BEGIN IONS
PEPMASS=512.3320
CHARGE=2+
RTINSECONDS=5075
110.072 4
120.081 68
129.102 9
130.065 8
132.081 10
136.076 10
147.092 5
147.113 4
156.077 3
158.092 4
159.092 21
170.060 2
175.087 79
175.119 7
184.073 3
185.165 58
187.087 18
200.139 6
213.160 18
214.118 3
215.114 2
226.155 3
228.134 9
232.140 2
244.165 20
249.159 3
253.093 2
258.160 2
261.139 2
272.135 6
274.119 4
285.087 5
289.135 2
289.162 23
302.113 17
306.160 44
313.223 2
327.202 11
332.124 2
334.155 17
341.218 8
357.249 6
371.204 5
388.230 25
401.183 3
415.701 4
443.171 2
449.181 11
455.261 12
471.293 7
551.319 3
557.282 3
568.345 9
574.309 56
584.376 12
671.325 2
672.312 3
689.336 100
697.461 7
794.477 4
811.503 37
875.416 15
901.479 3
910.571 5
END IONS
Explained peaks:
- 147.11: y1
- 244.17: y2
- 357.25: y3
- 471.29: y4
- 584.38: y5
- 697.46: y6
- 811.50: y7
- 910.57: y8
- 213.16: b2
- 327.20: b3
- 129.10: y1-H2O
- 226.16: y2-H2O
- 794.48: y7-NH3
- 185.17: a2
- 341.22: internal NLL
- 455.26: internal NLLN
Candidates:
* LVNLLNLPK (prob. 99%)
Modifications: none
Chemical formula: C48H86N12O12
Calculated mass: 1022.6488 Da
Backbone bonds with an ion: 8 of 8
Organism: Phaffia rhodozyma
Neutral mass: 1022.649 Da
Order taken from the database: none
Probable co-eluting peptide: FWDWVGGR (2+, m/z 511.75): y1 175.12, y2 232.14, y3 289.16, b2 334.16, y4 388.23, b3 449.18, y5 574.31, y6 689.34, y7 875.42

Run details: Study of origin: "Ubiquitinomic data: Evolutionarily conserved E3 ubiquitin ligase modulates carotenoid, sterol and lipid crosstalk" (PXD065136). The sample was obtained from Phaffia rhodozyma. Experimental condition: strain: CBS 6938; genotype: wild type; material: cells; time: 12 h culture; extract: K-ε-GG ubiquitin remnant peptide enrichment. For digestion, trypsin was used. Precursors were fragmented using HCD; instrument: Q Exactive HF-X.